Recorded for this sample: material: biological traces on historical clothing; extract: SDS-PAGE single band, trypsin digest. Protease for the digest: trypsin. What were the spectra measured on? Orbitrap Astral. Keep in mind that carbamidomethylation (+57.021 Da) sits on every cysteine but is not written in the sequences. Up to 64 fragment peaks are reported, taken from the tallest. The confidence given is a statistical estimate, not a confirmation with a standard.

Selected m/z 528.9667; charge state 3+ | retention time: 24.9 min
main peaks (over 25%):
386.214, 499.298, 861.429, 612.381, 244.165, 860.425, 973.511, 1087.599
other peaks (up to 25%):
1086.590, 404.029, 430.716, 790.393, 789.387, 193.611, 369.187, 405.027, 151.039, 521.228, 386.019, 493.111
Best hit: VRPASYDALLIPGGR, probability 90%
Modifications: none
Molecular formula: C71H117N21O20
Matched intensity: 68%
Neutral mass: 1583.878 Da
Identified fragments: 386.214 y4, 193.611 y4²⁺, 499.298 y5, 612.381 y6, 789.387 b7, 860.425 b8, 430.716 b8²⁺, 973.511 b9, 1086.590 b10, 369.187 y4-NH3, 1087.599 b10 iso1